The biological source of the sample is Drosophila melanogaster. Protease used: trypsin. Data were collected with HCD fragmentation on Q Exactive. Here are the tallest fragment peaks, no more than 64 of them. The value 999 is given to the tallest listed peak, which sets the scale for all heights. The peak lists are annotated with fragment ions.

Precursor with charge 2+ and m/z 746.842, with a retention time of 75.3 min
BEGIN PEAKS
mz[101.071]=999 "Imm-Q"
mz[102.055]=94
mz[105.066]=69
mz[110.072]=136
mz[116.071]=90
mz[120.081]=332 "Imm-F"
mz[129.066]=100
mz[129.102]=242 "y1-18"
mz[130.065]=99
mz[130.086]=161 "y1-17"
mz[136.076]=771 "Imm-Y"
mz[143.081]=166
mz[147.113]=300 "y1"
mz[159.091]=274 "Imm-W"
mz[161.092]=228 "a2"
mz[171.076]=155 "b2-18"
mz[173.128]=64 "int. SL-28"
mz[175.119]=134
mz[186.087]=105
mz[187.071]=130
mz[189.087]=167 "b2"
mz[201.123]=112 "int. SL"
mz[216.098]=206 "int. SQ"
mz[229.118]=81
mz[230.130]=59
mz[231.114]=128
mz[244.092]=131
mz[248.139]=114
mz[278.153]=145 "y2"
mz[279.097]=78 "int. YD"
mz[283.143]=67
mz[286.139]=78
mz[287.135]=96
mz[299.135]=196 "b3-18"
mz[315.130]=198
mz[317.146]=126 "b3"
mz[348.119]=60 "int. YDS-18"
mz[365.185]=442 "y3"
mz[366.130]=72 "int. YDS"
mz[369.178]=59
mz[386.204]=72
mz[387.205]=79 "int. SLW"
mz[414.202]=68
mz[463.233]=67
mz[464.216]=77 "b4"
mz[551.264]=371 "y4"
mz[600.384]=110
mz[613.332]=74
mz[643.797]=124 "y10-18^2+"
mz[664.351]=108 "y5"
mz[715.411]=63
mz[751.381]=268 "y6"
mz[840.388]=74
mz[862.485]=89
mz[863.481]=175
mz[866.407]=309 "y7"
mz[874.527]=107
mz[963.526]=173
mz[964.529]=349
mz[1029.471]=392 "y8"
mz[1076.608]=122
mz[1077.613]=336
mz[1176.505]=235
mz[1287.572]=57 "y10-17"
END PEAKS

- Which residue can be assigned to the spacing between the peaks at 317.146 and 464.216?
  For a gap of 147.070, the match is phenylalanine (F), with residue mass 147.068.

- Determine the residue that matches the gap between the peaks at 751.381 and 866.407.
  For a gap of 115.026, the match is aspartate (D), with residue mass 115.027.

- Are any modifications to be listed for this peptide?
  No, there is none to report.

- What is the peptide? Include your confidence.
    TSQFYDSLWSMK (99%)

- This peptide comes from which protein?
  Activator of basal transcription 1 (CG32708-RA, Q058Z5), residues 173 to 184; number of other genes with the same peptide: 1.

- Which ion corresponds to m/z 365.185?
  Peak at m/z 365.185, assigned y3: the last 3 residues (SMK), charge 1+.